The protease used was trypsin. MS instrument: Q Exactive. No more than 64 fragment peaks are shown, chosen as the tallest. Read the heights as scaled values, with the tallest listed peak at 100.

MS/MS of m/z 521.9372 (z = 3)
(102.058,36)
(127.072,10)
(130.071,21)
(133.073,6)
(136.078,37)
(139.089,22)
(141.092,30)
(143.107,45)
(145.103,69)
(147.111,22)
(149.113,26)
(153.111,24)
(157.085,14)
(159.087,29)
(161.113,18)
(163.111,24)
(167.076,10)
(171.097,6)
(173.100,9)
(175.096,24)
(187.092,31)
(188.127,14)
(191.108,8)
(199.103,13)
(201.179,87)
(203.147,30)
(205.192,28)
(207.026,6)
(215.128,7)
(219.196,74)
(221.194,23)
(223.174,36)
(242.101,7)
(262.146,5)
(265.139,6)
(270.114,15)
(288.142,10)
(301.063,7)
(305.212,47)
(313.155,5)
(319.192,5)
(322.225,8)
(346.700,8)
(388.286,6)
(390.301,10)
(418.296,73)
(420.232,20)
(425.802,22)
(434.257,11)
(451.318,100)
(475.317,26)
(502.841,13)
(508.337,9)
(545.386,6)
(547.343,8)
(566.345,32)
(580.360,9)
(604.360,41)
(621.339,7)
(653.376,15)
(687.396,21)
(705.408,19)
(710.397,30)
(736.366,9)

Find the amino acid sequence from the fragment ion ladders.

The precursor ion (m/z 521.9372, charge 3+) has a neutral mass of 1562.790 Da.

y ladder from the C-terminus, baseline water + proton = 19.018:
y1 451.318: +432.300 = K(+304.21)
y2 566.345: +115.027 = D
y3 653.376: +87.031 = S
y4 710.397: +57.021 = G
End of the y ladder to MH+: 853.40 = unidentified residues

The b ladder begins at 1.007 (a proton) and is read from the N-terminus:
b1 418.296: +417.289 = L/I with the terminal +304.21
b2 475.317: +57.021 = G
b3 604.360: +129.043 = E
b4 705.408: +101.048 = T

Between the cleavages of b 705.408 and y 710.397, by the precursor mass: 149.00 = C(+45.99)

The matched sequence, (itraq8)-IGETC(mmts)GSDK(itraq8), has a theoretical mass of 1562.789 Da. The steps do not tell L from I, so the letters chosen there are not shown by the ladders.

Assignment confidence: confident
Interpreted peaks: 451.318 (y1); 566.345 (y2); 653.376 (y3); 710.397 (y4); 418.296 (b1); 475.317 (b2); 604.360 (b3); 705.408 (b4); 346.700 (y4-18^2); 687.396 (b4-18); 390.301 (a1); 305.212 (cleaved tag)